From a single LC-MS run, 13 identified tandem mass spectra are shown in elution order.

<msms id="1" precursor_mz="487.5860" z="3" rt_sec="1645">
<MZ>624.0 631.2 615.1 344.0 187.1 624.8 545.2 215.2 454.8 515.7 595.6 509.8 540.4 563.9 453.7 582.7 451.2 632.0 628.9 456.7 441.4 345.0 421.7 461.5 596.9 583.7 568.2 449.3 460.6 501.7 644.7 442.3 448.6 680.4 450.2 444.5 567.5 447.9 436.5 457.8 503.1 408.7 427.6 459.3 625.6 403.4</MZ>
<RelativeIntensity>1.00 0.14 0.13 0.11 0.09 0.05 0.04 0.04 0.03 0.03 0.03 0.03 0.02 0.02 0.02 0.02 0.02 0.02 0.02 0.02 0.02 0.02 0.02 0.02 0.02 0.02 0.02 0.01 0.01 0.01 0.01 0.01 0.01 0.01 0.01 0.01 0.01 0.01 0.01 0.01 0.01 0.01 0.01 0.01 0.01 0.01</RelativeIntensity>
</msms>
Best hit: TLGTSGQLEGDRAR
Estimated confidence: good, 90%
Assigned peaks:
a2 or b4++ 187.1
b2 215.2
y10++ 545.2
y11++ 595.6
y12-H2O++ 615.1
y12++ 624.0

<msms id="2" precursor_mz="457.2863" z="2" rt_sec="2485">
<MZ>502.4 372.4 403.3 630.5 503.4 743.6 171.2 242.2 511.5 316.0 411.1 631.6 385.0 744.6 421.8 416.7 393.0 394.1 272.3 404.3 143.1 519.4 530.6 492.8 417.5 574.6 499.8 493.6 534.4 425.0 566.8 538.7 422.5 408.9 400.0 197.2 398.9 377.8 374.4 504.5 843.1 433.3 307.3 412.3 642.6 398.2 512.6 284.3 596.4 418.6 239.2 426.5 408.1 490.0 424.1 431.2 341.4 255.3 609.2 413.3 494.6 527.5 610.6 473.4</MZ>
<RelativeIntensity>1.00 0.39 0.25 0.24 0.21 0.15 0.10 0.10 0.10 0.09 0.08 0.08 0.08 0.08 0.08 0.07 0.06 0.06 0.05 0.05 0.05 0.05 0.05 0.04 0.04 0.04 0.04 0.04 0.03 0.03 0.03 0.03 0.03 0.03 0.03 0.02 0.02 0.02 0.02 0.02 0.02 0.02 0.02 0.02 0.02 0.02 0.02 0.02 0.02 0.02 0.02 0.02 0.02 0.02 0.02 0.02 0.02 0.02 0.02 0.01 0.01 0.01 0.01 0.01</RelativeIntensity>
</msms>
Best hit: AVLKVMPR
Estimated confidence: firm, 99%
Assigned peaks:
b2 171.2
y2 272.3
y5++ 316.0
y6++ 372.4
y3 403.3
y3 isotope 404.3
b4 412.3
y4 502.4
y4 isotope 503.4
b5 511.5
b5 isotope 512.6
y5 630.5
y5 isotope 631.6
y6 743.6
y6 isotope 744.6

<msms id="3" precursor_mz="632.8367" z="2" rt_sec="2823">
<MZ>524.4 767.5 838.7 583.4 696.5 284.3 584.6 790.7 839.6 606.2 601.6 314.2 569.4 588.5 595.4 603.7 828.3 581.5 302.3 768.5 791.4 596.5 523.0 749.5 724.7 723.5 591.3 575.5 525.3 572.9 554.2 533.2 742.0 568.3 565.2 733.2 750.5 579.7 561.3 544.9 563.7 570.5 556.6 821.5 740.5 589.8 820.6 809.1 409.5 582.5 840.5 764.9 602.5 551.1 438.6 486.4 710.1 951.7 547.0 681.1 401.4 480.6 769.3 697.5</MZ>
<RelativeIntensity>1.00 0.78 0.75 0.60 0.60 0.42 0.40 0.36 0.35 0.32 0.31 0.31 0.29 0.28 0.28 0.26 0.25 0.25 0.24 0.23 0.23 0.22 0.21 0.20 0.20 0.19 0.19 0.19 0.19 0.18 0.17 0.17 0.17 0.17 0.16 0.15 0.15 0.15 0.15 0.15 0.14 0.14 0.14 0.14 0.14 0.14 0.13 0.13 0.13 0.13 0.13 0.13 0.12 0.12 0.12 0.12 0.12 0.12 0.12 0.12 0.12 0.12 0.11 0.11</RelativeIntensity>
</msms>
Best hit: EALLAAATPHDR
Estimated confidence: firm, 99%
Assigned peaks:
b3 314.2
y4 524.4
y4 isotope 525.3
b6 569.4
b6 isotope 570.5
y6 696.5
y6 isotope 697.5
b8-H2O 723.5
y7 767.5
y7 isotope 768.5
b9-H2O or y8-H2O 820.6
y8 or b9 838.7
y9 951.7

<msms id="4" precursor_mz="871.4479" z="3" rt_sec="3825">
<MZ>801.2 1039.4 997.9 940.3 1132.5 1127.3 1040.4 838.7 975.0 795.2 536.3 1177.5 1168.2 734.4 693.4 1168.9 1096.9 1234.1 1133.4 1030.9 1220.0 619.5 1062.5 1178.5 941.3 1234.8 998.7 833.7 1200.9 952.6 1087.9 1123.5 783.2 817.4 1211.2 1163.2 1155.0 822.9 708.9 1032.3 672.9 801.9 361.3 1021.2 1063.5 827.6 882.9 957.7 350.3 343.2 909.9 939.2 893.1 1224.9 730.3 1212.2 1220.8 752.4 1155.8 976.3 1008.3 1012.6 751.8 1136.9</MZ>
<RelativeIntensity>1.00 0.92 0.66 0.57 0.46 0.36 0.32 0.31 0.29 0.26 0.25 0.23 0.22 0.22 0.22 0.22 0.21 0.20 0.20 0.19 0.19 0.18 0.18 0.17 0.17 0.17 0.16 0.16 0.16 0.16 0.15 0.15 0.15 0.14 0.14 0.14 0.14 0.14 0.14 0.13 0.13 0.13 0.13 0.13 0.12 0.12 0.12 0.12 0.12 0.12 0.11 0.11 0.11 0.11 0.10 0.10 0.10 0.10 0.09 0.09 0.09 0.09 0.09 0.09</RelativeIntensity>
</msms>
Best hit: VLHADGTVVRVPERYADDEETLK
Estimated confidence: firm, 99%
Assigned peaks:
b3 350.3
y3 361.3
b5 536.3
y5 619.5
y6 734.4
y13++ 783.2
y21+++ 801.2
y22+++ 838.7
b16++ 882.9
b17++ 940.3
b18++ 997.9
y18++ 1039.4
y19++ 1096.9
y20++ 1132.5
y21++ 1200.9

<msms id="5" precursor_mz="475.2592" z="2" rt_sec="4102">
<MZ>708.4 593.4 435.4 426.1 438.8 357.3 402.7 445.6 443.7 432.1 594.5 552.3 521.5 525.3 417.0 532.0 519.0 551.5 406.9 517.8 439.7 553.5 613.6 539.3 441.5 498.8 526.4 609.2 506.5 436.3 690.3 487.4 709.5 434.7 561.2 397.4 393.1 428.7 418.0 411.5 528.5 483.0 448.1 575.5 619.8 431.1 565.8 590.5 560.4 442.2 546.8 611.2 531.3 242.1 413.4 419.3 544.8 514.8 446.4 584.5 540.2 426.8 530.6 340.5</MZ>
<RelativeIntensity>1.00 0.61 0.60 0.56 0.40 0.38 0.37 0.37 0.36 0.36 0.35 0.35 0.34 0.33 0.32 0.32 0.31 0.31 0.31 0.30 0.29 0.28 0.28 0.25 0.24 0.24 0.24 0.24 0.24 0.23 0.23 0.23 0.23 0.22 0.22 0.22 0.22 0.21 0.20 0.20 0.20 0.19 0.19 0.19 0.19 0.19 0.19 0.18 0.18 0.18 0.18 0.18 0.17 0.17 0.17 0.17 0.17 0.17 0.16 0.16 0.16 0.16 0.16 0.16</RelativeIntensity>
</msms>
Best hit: AGIDSAFIR
Estimated confidence: firm, 99%
Assigned peaks:
b3 242.1
b4 357.3
y3 435.4
y3 isotope 436.3
y4 506.5
y5 593.4
y6 708.4
y6 isotope 709.5

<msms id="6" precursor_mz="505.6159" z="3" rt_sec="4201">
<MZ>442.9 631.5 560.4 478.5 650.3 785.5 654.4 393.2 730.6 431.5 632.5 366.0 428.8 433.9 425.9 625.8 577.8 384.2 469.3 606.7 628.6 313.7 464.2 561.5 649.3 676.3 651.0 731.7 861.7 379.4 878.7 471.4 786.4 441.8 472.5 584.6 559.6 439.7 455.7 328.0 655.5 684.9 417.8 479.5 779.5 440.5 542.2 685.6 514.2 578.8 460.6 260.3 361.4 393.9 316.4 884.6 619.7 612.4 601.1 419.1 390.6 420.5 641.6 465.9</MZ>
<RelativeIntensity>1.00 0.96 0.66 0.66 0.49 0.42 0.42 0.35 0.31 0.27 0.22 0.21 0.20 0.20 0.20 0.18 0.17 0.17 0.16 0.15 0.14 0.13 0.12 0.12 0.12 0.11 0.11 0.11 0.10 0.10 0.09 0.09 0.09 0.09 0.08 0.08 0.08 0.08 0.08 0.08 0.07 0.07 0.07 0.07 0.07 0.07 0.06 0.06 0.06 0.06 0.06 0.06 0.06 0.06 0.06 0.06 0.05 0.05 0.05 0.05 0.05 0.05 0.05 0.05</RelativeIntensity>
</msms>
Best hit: ERGTPIMVAAQTLK
Estimated confidence: firm, 99%
Assigned peaks:
y2 260.3
y3 361.4
y7++ 366.0
b7-H2O++ 384.2
b7++ 393.2
y8++ 431.5
b8-H2O++ 433.9
b8++ 442.9
b9-H2O++ 469.3
y4-H2O 471.4
b9++ 478.5
y5 560.4
y5 isotope 561.5
b11++ 577.8
b12++ 628.6
y6 631.5
y6 isotope 632.5
b6 654.4
b6 isotope 655.5
y7 730.6
y7 isotope 731.7
b7 785.5
b7 isotope 786.4
y8 861.7
b8 884.6

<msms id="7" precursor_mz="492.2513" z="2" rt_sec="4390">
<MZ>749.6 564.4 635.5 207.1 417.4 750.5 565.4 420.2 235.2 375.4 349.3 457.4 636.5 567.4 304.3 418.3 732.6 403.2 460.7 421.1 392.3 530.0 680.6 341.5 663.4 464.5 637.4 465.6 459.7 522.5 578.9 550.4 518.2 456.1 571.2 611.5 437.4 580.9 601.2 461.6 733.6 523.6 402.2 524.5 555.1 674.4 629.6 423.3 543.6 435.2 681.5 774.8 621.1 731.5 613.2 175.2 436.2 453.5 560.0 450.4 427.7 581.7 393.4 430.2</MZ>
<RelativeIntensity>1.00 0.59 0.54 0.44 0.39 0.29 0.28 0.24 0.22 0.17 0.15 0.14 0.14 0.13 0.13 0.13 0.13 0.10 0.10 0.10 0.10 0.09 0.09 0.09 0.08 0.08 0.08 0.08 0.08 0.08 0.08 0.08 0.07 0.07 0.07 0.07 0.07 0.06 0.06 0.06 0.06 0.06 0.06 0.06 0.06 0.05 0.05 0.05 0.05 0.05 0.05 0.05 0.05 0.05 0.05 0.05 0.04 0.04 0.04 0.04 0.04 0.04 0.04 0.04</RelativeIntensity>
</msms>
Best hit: SFNAFLER
Estimated confidence: firm, 99%
Assigned peaks:
y1 175.2
a2 207.1
b2 235.2
y2 304.3
b3 349.3
y6++ 375.4
a4 392.3
b4-NH3 403.2
y3 417.4
y3 isotope 418.3
b4 420.2
b4 isotope 421.1
b5-NH3 550.4
y4 564.4
y4 isotope 565.4
b5 567.4
y5 635.5
y5 isotope 636.5
b6-NH3 663.4
b6 680.6
b6 isotope 681.5
y6-H2O 731.5
y6 749.6
y6 isotope 750.5

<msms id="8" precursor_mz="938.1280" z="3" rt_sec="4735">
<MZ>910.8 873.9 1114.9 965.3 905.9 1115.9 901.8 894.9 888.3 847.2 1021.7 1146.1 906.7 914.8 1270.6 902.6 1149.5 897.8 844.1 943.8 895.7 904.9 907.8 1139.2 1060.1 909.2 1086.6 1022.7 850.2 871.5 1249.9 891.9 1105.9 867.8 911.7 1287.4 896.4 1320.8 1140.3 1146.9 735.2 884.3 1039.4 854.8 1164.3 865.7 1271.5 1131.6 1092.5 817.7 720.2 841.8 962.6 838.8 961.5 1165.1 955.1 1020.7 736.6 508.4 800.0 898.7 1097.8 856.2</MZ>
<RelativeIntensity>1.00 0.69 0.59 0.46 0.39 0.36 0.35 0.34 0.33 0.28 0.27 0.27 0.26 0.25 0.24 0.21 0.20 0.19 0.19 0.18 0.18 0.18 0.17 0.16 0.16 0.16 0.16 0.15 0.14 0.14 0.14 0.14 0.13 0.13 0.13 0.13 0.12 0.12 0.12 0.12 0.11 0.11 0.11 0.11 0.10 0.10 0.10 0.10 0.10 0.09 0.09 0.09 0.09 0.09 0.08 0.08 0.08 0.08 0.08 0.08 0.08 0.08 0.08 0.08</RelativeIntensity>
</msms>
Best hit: SDAPDVGELTPPNRTLMGPGPSDVHPR
Estimated confidence: firm, 99%
Assigned peaks:
y4 508.4
y15++ 817.7
a9 856.2
b9 884.3
y17++ 914.8
y9 961.5
y18++ 965.3
y19++ 1021.7
y20++ or b22-H2O++ 1086.6
y21++ 1114.9
y11 1149.5
y22++ 1164.3

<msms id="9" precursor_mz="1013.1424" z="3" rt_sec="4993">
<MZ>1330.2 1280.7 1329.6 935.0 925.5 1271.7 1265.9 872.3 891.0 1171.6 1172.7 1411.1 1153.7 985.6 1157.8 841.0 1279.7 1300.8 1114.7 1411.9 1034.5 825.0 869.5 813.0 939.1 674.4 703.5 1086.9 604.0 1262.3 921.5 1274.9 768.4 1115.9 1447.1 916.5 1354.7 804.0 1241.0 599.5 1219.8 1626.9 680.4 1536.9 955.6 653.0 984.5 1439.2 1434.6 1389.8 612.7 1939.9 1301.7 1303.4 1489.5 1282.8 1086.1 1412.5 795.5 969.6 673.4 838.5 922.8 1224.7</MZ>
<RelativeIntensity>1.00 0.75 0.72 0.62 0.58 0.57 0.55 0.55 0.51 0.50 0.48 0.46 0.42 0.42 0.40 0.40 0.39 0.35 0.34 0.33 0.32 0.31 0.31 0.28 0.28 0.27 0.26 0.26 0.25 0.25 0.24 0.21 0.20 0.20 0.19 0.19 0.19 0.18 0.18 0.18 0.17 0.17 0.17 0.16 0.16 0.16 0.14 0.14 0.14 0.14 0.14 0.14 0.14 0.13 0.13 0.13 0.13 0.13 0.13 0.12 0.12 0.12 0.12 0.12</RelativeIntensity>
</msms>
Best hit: IANAYPQHETVELSALEGENM[+15.9949]DEVYAK
Estimated confidence: good, 90%
Assigned peaks:
b14-H2O++ 768.4
b15++ 813.0
b16++ 869.5
y8 985.6
y9 1114.7
y9 isotope 1115.9
b21++ 1157.8
y10 1171.6
b11 1224.7
b23++ 1279.7
y11-H2O 1282.8
y11 1300.8
y11 isotope 1301.7
b24++ 1329.6
b25++ 1411.1

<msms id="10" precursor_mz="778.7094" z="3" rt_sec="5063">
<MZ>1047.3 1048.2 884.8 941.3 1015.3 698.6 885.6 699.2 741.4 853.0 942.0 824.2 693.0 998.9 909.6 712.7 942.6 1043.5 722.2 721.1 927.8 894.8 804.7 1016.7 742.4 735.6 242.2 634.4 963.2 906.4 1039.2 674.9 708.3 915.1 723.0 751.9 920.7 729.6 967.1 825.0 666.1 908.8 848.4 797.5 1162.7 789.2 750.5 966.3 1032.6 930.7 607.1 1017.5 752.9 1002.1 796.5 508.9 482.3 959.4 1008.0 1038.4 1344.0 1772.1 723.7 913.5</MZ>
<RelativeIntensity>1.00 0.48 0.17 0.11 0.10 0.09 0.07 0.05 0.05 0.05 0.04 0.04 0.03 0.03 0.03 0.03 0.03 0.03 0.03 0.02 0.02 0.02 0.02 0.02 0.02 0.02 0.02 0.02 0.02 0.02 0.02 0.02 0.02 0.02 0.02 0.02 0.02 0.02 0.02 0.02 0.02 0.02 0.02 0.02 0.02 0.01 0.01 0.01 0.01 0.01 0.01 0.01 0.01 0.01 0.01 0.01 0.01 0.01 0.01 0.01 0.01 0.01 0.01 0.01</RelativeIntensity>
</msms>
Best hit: LKPDIPEDTYMSFYPM[+15.9949]SKR
Estimated confidence: good, 85%
Alternative assignments: LKPDIPEDTYM[+15.9949]SFYPMSKR, speculative, 10%
Same sequence; the site is what is uncertain.
Assigned peaks, taking the likeliest candidate:
b2 242.2
y17+++ 698.6
y18+++ 741.4
y14++ 884.8
y15++ 941.3
y16++ 998.9
b17++ 1016.7
y17++ 1047.3

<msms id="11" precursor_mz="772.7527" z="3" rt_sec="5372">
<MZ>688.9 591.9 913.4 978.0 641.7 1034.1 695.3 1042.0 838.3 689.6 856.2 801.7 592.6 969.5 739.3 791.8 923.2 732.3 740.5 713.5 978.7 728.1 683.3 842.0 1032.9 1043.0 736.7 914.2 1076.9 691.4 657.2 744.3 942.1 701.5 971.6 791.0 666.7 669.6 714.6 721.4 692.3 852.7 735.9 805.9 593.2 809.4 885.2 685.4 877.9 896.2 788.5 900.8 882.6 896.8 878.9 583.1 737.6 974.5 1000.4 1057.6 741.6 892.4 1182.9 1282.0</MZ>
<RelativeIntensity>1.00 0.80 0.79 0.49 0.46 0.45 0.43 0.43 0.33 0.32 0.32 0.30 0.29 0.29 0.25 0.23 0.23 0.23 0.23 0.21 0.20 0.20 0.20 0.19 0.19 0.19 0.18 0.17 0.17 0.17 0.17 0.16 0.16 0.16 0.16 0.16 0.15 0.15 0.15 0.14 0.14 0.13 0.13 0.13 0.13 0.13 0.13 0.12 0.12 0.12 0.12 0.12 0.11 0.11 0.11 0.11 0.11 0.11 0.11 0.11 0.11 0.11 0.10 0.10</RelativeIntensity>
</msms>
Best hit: YAQEDETVVVPGKVLGSGVLQK
Estimated confidence: firm, 99%
Assigned peaks:
y12++ 591.9
y13++ 641.7
y16++ 791.0
y8 801.7
y18++ 913.4
y19++ 978.0
y20++ 1042.0

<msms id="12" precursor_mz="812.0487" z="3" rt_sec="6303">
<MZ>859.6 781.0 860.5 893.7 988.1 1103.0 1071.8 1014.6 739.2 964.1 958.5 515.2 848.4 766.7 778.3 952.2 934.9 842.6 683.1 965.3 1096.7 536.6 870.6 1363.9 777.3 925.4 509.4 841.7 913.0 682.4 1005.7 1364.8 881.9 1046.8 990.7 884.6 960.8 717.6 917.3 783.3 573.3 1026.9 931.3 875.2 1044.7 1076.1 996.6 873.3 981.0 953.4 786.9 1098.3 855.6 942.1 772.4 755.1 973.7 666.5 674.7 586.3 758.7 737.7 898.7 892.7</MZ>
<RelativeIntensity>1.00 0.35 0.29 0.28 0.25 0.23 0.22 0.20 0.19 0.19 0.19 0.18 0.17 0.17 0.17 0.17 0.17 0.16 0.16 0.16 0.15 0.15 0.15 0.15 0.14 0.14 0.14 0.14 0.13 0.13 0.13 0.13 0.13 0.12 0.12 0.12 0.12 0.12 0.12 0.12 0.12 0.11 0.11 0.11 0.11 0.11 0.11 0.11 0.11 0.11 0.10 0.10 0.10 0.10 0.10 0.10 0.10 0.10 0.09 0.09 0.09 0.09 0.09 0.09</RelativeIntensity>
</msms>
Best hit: TTQIAAMMDDEGVLVGNDNNLGR
Estimated confidence: good, 90%
Assigned peaks:
b5 515.2
y10++ 536.6
y5 573.3
b6 or y11++ 586.3
b13++ 682.4
b7 717.6
b14++ 739.2
b8 848.4
y8 or y16++ 859.6
y9 958.5
y18++ 960.8
y10 1071.8

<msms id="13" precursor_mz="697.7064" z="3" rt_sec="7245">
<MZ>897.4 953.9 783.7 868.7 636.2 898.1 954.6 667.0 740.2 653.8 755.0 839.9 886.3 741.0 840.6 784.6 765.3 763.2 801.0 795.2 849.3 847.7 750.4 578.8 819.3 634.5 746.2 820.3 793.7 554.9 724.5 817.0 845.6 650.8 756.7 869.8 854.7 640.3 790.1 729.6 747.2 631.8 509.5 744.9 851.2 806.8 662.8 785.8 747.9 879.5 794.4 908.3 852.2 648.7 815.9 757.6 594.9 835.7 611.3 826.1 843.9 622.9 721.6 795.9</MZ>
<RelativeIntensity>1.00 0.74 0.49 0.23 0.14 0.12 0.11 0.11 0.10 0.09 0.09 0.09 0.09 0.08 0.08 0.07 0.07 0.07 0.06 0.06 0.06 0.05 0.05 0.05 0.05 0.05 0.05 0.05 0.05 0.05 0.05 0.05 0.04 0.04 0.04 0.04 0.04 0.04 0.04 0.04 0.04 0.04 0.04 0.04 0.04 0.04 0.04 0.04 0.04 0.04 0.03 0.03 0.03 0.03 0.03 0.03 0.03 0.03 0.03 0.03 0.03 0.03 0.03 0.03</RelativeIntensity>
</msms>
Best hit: GQLGGLSTATADAVKALDAFGK
Estimated confidence: firm, 99%
Assigned peaks:
y20+++ 636.2
y13++ 653.8
y15++ 740.2
y16++ 783.7
y17++ 839.9
y18++ 868.7
b10 886.3
y19++ 897.4
y20++ 953.9

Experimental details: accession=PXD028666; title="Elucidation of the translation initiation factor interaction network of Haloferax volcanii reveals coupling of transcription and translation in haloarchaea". The sample was obtained from Haloferax volcanii. The sample: material: cytoplasmic extract, nickel affinity eluate; extract: His6-tag co-affinity isolation, tryptic digest. The digestion used trypsin. MS2 spectra: CID, acquired on LTQ Orbitrap Velos. Expect fragment mass errors of up to 0.5 m/z.